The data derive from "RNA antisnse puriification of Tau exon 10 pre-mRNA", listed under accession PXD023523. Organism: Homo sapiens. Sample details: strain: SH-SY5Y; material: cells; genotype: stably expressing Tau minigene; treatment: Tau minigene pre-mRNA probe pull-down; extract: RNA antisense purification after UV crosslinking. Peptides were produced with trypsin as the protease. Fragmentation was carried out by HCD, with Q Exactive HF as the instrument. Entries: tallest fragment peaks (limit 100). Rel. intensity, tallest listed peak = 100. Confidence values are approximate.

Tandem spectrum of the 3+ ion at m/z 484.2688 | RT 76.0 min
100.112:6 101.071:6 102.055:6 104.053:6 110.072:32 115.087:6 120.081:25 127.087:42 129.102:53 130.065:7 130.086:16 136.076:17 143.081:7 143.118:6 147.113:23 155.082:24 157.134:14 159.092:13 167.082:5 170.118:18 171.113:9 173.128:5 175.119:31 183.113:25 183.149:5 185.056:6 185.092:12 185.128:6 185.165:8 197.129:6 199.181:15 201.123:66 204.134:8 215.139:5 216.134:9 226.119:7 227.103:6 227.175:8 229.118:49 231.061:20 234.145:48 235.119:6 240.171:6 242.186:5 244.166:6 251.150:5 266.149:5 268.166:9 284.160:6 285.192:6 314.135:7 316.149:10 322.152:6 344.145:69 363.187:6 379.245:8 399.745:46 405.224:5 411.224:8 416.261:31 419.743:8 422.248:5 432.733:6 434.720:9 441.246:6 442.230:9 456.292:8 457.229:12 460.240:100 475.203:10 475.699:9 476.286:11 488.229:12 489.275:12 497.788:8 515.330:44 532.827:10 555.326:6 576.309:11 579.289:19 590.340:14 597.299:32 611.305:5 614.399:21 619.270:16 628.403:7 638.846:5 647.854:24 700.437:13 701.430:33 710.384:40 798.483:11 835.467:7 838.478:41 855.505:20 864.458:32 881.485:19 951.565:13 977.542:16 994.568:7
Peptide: IDDLIK(+43.01)LHPESK
Estimated confidence: probable, 85%
Other possibilities: none found
PTMs: carbamylation on K6; Molecular formula: C64H107N17O21; Theoretical neutral mass: 1449.7827 Da; Precursor error: +1.3 ppm; Intensity explained: 44%; Bond coverage: 10 of 11; Taxon: Homo sapiens; Observed mass: 1449.785 Da; Order not fixed by the main ion series: I1-D2
Labelled peaks:
m/z 147.113: y1
m/z 234.145: y2
m/z 363.187: y3
m/z 460.240: y4
m/z 597.299: y5
m/z 710.384: y6
m/z 881.485: y7
m/z 441.246: y7++
m/z 994.568: y8
m/z 497.788: y8++
m/z 229.118: b2
m/z 344.145: b3
m/z 457.229: b4
m/z 129.102: y1-H2O
m/z 130.086: y1-NH3
m/z 216.134: y2-H2O
m/z 442.230: y4-H2O
m/z 579.289: y5-H2O
m/z 864.458: y7-NH3
m/z 432.733: y7-NH3++
m/z 977.542: y8-NH3
m/z 489.275: y8-NH3++
m/z 201.123: a2
m/z 316.149: a3
m/z 314.135: int(PES)
m/z 422.248: int(K(+43.01)LH)
m/z 102.055: E immonium
m/z 110.072: H immonium